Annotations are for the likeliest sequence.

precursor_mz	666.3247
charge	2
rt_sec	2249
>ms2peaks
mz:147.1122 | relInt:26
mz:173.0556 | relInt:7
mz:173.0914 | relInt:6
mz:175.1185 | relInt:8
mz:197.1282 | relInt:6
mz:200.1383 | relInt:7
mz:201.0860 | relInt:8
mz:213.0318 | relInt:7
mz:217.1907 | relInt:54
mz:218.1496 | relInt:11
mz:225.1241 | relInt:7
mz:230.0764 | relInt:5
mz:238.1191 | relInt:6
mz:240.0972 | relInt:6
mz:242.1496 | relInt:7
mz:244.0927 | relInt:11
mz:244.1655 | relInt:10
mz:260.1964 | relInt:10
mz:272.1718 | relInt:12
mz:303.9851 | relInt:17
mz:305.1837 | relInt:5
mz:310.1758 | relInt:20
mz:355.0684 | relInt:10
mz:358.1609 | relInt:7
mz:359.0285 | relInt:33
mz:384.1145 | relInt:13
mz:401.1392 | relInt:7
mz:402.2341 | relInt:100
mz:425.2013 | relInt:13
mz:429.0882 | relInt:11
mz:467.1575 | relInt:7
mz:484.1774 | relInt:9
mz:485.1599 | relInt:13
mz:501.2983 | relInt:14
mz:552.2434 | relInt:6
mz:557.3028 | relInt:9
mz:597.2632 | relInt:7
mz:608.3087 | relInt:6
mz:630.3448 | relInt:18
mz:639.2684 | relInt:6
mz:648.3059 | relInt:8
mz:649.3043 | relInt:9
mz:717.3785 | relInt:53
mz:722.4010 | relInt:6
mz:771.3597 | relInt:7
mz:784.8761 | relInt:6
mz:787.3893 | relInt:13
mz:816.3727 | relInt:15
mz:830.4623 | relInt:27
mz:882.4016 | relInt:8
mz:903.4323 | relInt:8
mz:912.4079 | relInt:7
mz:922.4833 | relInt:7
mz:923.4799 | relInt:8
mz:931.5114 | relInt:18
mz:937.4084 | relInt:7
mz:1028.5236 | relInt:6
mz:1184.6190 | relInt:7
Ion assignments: y1 = 147.1122, y2 = 218.1496, y3 = 305.1837, y4 = 402.2341, y5 = 501.2983, y6 = 630.3448, y7 = 717.3785, y8 = 830.4623, y9 = 931.5114, b2 = 173.0556, b3 = 230.0764, b5 = 401.1392, y2-H2O = 200.1383, y10-NH3 = 1028.5236, b5-NH3 = 384.1145, b6-H2O = 484.1774, b6-NH3 = 485.1599, b7-H2O = 597.2632, b10-H2O = 912.4079, int(VP) = 197.1282
ID: N[Deamidated]GGGNTLSEVPSAK
Confidence in the match: 98%
PTMs: deamidation on N1 | Theoretical neutral mass: 1330.6365 Da | Precursor mass error: -1.2 ppm | Matched intensity: 47% | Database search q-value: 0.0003 | Protein match: Nesprin-2 (SYNE2, F1MF78) | Protein positions: 1063-1076 | Observed mass: 1330.635 Da | Stretches of unproven order: N1-G2, G4-N5

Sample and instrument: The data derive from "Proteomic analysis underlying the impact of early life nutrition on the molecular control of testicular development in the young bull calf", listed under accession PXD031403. The sample comes from Bos taurus. Sample conditions: material: testes parenchyma. The peptides result from digestion with trypsin. Spectra were acquired by HCD fragmentation; the instrument was Q Exactive.